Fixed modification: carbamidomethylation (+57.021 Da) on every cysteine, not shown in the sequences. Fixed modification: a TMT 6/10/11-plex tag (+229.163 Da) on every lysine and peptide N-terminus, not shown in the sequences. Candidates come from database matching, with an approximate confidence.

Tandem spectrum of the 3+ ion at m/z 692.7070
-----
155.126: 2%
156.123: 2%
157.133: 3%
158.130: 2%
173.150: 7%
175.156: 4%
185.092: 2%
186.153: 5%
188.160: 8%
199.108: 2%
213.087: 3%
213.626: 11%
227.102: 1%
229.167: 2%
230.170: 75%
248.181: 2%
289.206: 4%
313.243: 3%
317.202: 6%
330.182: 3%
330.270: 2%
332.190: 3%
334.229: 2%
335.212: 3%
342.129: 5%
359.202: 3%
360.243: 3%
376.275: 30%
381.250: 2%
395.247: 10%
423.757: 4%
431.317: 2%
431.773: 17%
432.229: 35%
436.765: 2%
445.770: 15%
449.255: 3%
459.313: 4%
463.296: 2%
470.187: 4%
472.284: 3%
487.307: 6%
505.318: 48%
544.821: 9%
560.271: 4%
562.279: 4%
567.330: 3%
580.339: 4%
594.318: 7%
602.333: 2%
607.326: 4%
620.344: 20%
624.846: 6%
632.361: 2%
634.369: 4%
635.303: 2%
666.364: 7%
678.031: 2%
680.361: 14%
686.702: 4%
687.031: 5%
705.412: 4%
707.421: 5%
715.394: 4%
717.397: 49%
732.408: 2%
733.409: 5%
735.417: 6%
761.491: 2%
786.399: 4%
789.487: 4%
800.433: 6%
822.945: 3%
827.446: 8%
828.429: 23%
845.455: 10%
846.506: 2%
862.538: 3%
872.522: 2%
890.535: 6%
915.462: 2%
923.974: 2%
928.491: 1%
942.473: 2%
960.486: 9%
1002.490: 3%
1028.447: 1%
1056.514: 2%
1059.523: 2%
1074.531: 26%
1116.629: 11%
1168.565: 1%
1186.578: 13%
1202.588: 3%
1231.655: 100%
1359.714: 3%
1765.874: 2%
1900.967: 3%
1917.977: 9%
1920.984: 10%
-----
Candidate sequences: no reliable match

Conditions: Proteolysis: trypsin. MS instrument: Q Exactive HF. These are deconvoluted peaks, so an ion of higher charge, the precursor included, can appear at its 1+ m/z.